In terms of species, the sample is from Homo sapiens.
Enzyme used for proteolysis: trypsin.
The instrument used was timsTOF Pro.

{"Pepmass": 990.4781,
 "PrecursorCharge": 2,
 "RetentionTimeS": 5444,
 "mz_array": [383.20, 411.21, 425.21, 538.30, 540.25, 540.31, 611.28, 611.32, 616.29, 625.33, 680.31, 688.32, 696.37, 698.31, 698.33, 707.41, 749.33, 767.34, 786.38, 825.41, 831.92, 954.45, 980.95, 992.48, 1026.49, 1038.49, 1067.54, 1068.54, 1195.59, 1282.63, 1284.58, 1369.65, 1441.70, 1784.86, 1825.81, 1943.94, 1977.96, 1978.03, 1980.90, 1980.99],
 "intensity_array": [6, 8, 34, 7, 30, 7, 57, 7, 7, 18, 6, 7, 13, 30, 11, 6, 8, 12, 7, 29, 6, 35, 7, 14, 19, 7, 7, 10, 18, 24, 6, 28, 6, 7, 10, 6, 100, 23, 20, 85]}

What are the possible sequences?
(pyro)-QWLEASSQLEEASIYSR, probability 0.99

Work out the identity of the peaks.
* 411.21 = b3
* 425.21 = y3
* 538.30 = y4
* 540.25 = b4
* 611.28 = b5
* 625.33 = y5
* 696.37 = y6
* 698.31 = b6
* 767.34 = b7-H2O
* 825.41 = y7
* 954.45 = y8
* 1026.49 = b9
* 1067.54 = y9
* 1195.59 = y10
* 1282.63 = y11
* 1284.58 = b11
* 1369.65 = y12

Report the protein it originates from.
Phosphatidylserine lipase ABHD16A (ABHD16A, O95870), residues 472 to 488.

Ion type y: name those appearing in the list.
y3, y4, y5, y6, y7, y8, y9, y10, y11 and y12.